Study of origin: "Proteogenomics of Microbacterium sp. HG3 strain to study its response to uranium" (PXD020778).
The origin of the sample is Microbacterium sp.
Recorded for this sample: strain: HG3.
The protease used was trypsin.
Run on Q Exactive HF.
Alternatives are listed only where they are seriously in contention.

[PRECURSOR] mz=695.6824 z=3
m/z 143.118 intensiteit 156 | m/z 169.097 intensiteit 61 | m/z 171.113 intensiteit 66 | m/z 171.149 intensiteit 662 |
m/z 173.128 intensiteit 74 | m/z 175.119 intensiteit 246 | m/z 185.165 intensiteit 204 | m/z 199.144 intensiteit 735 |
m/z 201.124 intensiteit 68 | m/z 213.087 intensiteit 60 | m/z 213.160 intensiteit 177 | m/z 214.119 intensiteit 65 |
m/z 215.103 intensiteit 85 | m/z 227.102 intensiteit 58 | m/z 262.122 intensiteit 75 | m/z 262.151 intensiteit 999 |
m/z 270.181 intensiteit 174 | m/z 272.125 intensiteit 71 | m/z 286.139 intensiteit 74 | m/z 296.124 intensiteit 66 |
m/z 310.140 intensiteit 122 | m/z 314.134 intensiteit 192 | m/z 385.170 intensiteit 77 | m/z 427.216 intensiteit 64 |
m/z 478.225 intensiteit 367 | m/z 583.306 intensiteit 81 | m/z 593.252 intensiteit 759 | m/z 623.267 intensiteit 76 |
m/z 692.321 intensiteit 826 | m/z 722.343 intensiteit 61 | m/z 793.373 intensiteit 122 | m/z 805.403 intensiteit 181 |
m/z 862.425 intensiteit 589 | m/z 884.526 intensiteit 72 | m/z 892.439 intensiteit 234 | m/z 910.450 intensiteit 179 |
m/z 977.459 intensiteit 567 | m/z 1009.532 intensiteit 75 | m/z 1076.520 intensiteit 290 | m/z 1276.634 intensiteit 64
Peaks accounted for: 175.12 (y1); 262.15 (y2); 478.23 (y4); 593.25 (y5); 692.32 (y6); 805.40 (y7); 862.43 (y8); 977.46 (y9); 1076.52 (y10); 1276.63 (y12); 199.14 (b2); 270.18 (b3); 583.31 (b6); 910.45 (b9); 892.44 (b9-H2O); 171.15 (a2); 143.12 (int VA-CO); 169.10 (int AP); 171.11 (int VA); 173.13 (int TV-CO); 185.17 (int LV-CO); 201.12 (int TV); 213.09 (int PD); 213.16 (int LV); 215.10 (int VD); 227.10 (int PE); 272.13 (int VDG); 286.14 (int DGL); 296.12 (int PDT-H2O); 314.13 (int PDT); 385.17 (int APDT); 427.22 (int PETV)
Suggested sequence: VVAPDTPETVVDGLVDTDSR
Chance of being right: 0.99
Modified residues: none
Elemental formula: C88H145N23O35
Mass error: -0.9 ppm
Intensity explained: 93%
Cleavages seen: 14 of 19
Precursor neutral mass: 2084.025 Da
Residues the ladder does not order: P4-T6, P7-E8, T17-D18